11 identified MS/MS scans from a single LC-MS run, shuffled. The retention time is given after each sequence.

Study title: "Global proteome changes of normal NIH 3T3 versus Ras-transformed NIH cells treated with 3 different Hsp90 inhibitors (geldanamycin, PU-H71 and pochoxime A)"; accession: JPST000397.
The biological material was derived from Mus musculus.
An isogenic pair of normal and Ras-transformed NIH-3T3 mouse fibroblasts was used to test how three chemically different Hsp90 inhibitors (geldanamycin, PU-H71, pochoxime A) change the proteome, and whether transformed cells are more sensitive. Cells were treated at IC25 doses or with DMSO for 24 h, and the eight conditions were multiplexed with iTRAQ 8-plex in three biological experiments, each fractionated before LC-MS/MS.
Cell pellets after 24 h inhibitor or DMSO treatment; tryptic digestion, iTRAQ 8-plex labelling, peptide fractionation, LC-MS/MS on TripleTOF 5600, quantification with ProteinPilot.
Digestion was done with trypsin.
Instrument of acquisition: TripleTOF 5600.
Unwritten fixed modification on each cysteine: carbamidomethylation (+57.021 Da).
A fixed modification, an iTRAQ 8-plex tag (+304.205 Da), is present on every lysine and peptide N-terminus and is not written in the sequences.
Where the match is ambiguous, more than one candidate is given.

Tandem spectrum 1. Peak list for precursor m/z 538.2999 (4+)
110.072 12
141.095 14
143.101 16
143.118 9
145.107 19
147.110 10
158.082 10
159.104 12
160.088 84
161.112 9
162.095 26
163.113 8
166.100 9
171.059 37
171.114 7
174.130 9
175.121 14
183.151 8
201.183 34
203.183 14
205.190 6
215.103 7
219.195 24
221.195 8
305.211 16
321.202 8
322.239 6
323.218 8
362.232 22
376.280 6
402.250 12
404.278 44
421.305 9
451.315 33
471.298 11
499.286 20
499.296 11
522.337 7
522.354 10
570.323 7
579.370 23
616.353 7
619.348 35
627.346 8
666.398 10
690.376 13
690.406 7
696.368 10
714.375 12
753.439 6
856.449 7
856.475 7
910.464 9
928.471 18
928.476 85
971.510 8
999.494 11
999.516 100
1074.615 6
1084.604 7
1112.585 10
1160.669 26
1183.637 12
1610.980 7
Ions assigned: [(451.32, "y1"), (522.35, "y2"), (579.37, "y3"), (666.40, "y4"), (753.44, "y5"), (362.23, "b1"), (499.30, "b2"), (570.32, "b3"), (627.35, "b4"), (714.38, "b5"), (928.48, "b7"), (999.52, "b8"), (1112.59, "b9"), (1183.64, "b10"), (696.37, "b5-H2O"), (910.46, "b7-H2O"), (690.38, "b12-H2O++"), (471.30, "a2"), (971.51, "a8"), (1084.60, "a9"), (110.07, "immonium H"), (305.21, "cleaved tag")]
Matches:
* GHAGSVDAIAVDSSGAK, 99%
Elution time: 16.4 minutes

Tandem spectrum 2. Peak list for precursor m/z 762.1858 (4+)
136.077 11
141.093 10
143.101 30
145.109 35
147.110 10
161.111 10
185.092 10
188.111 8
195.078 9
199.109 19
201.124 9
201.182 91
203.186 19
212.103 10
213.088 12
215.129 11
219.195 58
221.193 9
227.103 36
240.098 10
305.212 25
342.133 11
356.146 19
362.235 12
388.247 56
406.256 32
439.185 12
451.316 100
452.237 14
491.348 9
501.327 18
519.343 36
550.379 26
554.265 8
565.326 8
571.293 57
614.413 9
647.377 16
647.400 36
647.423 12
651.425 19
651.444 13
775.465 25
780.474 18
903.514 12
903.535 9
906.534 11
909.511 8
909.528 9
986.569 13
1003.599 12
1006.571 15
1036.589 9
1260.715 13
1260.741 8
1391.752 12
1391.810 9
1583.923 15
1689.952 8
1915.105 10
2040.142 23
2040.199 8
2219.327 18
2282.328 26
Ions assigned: [(451.32, "y1"), (550.38, "y2"), (651.43, "y3"), (780.47, "y4"), (909.51, "y5"), (1006.57, "y6"), (406.26, "b1"), (519.34, "b2"), (647.40, "b3"), (775.47, "b4"), (903.51, "b5"), (1583.92, "b8"), (906.53, "b10++"), (2040.14, "b12"), (501.33, "b2-H2O"), (986.57, "b6-H2O"), (491.35, "a2"), (356.15, "int PEE"), (305.21, "cleaved tag")]
Matches:
* TLQQQTFKIDIDPEETVK, 99%
Elution time: 30.5 minutes

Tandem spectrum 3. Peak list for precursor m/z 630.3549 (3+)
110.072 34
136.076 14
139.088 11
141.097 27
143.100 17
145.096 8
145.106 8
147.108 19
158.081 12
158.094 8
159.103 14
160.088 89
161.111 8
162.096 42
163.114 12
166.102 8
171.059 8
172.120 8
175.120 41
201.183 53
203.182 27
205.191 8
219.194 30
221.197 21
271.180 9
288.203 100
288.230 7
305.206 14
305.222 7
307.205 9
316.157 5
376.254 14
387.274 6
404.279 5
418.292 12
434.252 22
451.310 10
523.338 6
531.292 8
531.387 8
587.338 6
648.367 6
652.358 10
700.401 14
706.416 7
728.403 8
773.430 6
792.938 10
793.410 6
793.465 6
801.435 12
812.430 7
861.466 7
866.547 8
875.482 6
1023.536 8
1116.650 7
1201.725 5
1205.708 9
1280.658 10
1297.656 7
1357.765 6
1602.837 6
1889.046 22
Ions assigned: [(175.12, "y1"), (288.20, "y2"), (531.29, "y4"), (773.43, "y6"), (728.40, "y9++"), (434.25, "b1"), (866.55, "b2"), (1116.65, "b4"), (801.44, "b8++"), (158.09, "y1-NH3"), (271.18, "y2-NH3"), (1889.05, "prec"), (136.08, "immonium Y")]
Matches:
* EKYSLEQDIR, 99%
Elution time: 21.5 minutes

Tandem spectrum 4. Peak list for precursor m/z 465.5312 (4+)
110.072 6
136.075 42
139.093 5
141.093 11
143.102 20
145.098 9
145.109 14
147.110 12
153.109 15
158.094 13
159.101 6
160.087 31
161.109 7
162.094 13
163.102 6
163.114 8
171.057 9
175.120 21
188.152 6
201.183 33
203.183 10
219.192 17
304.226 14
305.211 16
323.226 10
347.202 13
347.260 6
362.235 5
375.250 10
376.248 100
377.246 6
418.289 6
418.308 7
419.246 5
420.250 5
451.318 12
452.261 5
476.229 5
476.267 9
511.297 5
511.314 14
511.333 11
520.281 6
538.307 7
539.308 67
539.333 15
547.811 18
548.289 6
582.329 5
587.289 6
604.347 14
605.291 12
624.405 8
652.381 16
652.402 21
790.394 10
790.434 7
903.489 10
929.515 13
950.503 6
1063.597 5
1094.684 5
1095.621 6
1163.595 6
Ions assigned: [(175.12, "y1"), (347.20, "y3"), (605.29, "y5"), (547.81, "y7++"), (604.35, "y8++"), (376.25, "b1"), (539.31, "b2"), (652.40, "b3"), (158.09, "y1-NH3"), (587.29, "y5-H2O"), (652.38, "y9-NH3++"), (511.31, "a2"), (624.41, "a3"), (136.08, "immonium Y"), (305.21, "cleaved tag")]
Matches:
* AYLLGKEEATR, 90%
Elution time: 22.9 minutes

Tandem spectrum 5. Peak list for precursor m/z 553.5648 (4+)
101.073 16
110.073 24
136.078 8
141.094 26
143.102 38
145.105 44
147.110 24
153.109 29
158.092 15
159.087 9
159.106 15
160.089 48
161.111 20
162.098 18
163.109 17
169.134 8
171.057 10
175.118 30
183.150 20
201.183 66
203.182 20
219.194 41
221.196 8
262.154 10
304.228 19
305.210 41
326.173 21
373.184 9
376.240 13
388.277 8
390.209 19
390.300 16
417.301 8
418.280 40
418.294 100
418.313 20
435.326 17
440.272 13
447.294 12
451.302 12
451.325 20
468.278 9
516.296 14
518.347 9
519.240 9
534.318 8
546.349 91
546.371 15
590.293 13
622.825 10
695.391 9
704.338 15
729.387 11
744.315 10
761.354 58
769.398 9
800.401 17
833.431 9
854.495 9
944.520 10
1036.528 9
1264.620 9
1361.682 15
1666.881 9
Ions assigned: [(175.12, "y1"), (262.15, "y2"), (390.21, "y3"), (590.29, "y5"), (704.34, "y6"), (761.35, "y7"), (833.43, "y12++"), (418.29, "b1"), (546.35, "b2"), (158.09, "y1-NH3"), (373.18, "y3-NH3"), (744.32, "y7-NH3"), (854.50, "b5-NH3"), (390.30, "a1"), (326.17, "int PLD"), (305.21, "cleaved tag")]
Matches:
* LQPLDFKGNAEQSR, 99%
Elution time: 24.0 minutes

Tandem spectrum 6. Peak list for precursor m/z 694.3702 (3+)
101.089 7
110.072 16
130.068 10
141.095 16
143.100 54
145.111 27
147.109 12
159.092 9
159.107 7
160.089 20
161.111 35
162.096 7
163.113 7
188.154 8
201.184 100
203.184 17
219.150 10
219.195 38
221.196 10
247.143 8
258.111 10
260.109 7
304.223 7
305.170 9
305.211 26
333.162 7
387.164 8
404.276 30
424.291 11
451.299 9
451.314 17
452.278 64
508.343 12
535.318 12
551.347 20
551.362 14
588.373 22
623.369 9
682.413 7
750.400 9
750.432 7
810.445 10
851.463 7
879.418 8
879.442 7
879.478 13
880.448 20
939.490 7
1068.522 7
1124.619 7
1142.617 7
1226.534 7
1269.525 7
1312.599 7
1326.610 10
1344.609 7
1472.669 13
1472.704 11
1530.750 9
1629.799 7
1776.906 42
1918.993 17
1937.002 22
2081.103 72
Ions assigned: [(451.31, "y1"), (508.34, "y2"), (623.37, "y3"), (1142.62, "y7"), (1530.75, "y10"), (1629.80, "y11"), (452.28, "b1"), (551.35, "b2"), (810.45, "b4"), (939.49, "b5"), (1068.52, "b6"), (1124.62, "y7-H2O"), (424.29, "a1"), (305.21, "cleaved tag")]
Matches:
* FVMQEEFSRDGK, 99%
Elution time: 26.3 minutes

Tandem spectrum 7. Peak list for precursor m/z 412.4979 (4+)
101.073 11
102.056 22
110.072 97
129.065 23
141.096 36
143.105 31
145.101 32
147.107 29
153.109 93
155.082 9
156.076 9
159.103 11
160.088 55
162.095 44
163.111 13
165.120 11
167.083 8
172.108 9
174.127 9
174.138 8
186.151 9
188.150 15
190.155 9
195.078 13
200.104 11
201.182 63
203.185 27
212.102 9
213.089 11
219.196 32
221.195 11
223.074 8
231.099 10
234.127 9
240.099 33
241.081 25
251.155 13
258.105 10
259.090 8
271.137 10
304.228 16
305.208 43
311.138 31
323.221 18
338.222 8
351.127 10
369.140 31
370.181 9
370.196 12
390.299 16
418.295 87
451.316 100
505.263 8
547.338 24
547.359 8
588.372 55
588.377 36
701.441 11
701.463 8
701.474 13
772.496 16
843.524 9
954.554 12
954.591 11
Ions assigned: [(451.32, "y1"), (588.38, "y2"), (701.46, "y3"), (772.50, "y4"), (843.52, "y5"), (418.30, "b1"), (547.34, "b2"), (954.55, "y6-NH3"), (390.30, "a1"), (271.14, "int QAA"), (102.06, "immonium E"), (110.07, "immonium H")]
Matches:
* LEEQAALHK, 99%
Elution time: 18.2 minutes

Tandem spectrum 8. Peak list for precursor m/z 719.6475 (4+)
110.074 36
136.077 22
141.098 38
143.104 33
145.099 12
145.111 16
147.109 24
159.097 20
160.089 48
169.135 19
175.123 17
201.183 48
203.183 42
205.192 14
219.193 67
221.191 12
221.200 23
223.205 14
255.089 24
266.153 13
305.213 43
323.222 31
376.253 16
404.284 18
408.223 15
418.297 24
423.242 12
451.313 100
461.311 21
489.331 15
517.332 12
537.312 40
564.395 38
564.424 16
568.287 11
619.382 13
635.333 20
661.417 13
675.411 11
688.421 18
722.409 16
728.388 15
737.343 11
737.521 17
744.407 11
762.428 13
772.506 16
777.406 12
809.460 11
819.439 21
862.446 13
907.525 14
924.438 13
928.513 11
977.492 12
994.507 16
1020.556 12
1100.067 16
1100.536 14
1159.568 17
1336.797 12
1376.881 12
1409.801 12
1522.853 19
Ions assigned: [(451.31, "y1"), (564.40, "y2"), (907.53, "y5"), (635.33, "b3"), (862.45, "b5"), (977.49, "b6"), (1409.80, "b7"), (1522.85, "b8"), (819.44, "b9++"), (1100.07, "b14++")]
Matches:
* SNENLDKIDMSLDDIIK, 99%
Elution time: 36.4 minutes

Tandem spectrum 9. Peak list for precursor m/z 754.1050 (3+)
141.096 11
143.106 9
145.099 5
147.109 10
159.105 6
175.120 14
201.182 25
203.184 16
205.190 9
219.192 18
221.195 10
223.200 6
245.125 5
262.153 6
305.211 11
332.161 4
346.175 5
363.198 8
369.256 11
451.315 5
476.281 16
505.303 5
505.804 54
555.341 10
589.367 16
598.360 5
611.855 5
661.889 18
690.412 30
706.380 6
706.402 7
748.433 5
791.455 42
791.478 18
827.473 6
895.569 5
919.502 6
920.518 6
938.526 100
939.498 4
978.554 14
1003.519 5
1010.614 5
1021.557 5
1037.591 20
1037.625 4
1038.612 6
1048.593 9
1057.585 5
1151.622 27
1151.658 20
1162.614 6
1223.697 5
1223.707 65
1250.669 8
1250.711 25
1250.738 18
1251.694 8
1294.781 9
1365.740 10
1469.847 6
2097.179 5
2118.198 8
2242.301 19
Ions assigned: [(175.12, "y1"), (262.15, "y2"), (363.20, "y3"), (476.28, "y4"), (589.37, "y5"), (690.41, "y6"), (791.46, "y7"), (938.53, "y8"), (1037.59, "y9"), (1151.66, "y10"), (1250.71, "y11"), (1365.74, "y12"), (369.26, "b1++"), (895.57, "b3"), (1010.61, "b4"), (505.80, "b4++"), (555.34, "b5++"), (1223.71, "b6"), (661.89, "b7++"), (1469.85, "b8"), (245.13, "y2-NH3"), (346.18, "y3-NH3"), (920.52, "y8-H2O"), (827.47, "b10-H2O++"), (748.43, "prec-NH3+++"), (305.21, "cleaved tag")]
Matches:
* KGTDVNVFTTILTSR, 99%
Elution time: 36.2 minutes

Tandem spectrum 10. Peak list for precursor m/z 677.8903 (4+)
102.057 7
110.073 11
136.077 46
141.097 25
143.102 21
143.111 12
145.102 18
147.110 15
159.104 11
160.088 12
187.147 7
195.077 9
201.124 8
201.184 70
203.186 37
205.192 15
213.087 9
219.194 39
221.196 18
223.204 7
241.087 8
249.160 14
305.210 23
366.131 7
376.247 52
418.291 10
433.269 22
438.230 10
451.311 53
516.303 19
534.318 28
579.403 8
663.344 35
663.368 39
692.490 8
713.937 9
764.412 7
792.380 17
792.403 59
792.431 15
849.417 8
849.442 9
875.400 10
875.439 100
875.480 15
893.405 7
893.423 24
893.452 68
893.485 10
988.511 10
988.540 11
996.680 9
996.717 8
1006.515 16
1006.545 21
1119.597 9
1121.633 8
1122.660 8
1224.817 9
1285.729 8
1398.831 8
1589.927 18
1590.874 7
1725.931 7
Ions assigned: [(451.31, "y1"), (996.72, "y3"), (1224.82, "y5"), (713.94, "y7++"), (1589.93, "y8"), (376.25, "b1"), (433.27, "b2"), (534.32, "b3"), (663.37, "b4"), (792.40, "b5"), (893.45, "b6"), (1006.55, "b7"), (516.30, "b3-H2O"), (875.44, "b6-H2O"), (988.51, "b7-H2O"), (764.41, "a5"), (366.13, "int YSD"), (136.08, "immonium Y"), (305.21, "cleaved tag")]
Matches:
* AGTEETILYSDIDLKK, 99%
Elution time: 30.8 minutes

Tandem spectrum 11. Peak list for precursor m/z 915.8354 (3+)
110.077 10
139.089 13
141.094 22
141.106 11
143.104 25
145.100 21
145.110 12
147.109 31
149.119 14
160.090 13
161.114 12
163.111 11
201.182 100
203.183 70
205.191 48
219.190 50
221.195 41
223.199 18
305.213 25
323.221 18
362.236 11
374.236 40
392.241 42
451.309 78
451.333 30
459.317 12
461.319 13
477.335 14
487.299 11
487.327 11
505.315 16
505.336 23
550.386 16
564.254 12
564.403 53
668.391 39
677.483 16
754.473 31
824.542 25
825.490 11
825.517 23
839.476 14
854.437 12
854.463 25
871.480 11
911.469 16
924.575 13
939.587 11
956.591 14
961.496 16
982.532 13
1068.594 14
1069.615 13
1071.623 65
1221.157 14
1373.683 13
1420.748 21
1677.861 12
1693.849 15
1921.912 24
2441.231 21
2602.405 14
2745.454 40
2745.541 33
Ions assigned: [(550.39, "y2"), (754.47, "y4"), (825.52, "y5"), (924.58, "y6"), (461.32, "b1"), (956.59, "b5"), (1071.62, "b6"), (1420.75, "b9"), (1693.85, "b12"), (911.47, "b13++"), (939.59, "b5-NH3"), (305.21, "cleaved tag")]
Matches:
* RPWLVDYGESGEQVAGFVK, 99%
Elution time: 33.5 minutes